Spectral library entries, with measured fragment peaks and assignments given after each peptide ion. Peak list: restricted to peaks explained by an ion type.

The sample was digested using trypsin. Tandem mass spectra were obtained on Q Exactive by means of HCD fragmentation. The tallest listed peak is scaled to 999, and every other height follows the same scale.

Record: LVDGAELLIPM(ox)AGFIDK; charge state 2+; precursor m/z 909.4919
120.081 43 imm. F
147.113 56 y1
185.165 317 a2
213.160 126 b2
244.092 245 internal-DGA
258.109 72 internal-GAE
262.140 86 y2
272.124 45 internal-VDG
314.170 50 internal-AEL
316.132 58 internal-PM(ox)A
328.188 67 b3
343.160 58 internal-VDGA
356.217 51 internal-ELL
371.191 96 internal-GAEL
373.134 160 internal-DGAE
375.223 60 y3
520.222 99 internal-PM(ox)AGF
522.298 48 y4
557.292 45 a6
579.314 95 y5
585.287 143 b6
633.303 124 internal-PM(ox)AGFI
650.348 168 y6
670.377 48 a7
698.370 170 b7
811.455 76 b8
830.439 855 y8-CH4SO
876.429 65 y8-H2O
894.437 999 y8
943.522 231 y9-CH4SO
1007.521 250 y9
1056.608 139 y10-CH4SO
1120.609 160 y10
1169.692 75 y11-CH4SO
1233.687 74 y11
1298.737 43 y12-CH4SO
1362.741 48 y12
Estimated probability: 0.99